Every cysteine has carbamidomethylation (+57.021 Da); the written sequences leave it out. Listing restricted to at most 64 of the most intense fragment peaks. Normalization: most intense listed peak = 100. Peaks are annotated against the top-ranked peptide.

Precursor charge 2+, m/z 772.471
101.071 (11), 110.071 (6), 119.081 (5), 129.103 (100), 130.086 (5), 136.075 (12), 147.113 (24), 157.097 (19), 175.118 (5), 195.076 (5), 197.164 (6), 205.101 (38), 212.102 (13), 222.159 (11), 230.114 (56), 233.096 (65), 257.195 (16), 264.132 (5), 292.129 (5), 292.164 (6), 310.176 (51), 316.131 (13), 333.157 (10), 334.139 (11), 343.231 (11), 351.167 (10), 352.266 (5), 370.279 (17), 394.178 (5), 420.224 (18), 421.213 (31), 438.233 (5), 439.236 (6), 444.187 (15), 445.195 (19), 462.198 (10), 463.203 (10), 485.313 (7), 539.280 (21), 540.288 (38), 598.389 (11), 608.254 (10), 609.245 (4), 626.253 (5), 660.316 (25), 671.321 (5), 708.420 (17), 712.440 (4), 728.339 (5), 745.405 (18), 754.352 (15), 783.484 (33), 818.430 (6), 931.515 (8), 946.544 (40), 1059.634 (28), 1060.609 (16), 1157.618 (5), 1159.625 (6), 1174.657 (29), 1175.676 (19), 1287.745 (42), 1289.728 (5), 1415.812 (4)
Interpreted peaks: y1 147.11, y3 343.23, y6 712.44, y7 783.48, y9 1059.63, y10 1174.66, y11 1287.75, y12 1415.81, y12++ 708.42, b2 257.20, b3 370.28, b4 485.31, b5 598.39, b8 946.54, y1-H2O 129.10, y1-NH3 130.09, y10-NH3 1157.62, b3-H2O 352.27, immonium Y 136.08
Best candidate: KKLDLYANVRPVK
Chance of being right: 99%
Modifications: none
Elemental formula: C71H122N20O18
Share of listed intensity explained: 38%
Protein: homoisocitrate dehydrogenase (lys-7, Q7SH15)
Protein positions: 142-154
Taxon: Neurospora crassa
Stretches of unproven order: V9-R10, P11-V12

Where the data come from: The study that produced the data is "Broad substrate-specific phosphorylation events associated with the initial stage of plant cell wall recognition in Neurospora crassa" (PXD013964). Taxonomy: Neurospora crassa. Recorded for this sample: strain: FGSC 2489; genotype: wild type; medium: Vogel's salts, pre-grown on 2% sucrose; treatment: D-galacturonic acid + L-rhamnose; dose: 1 mM each; time: 2 minute. Protease used: trypsin. The instrument was Q Exactive.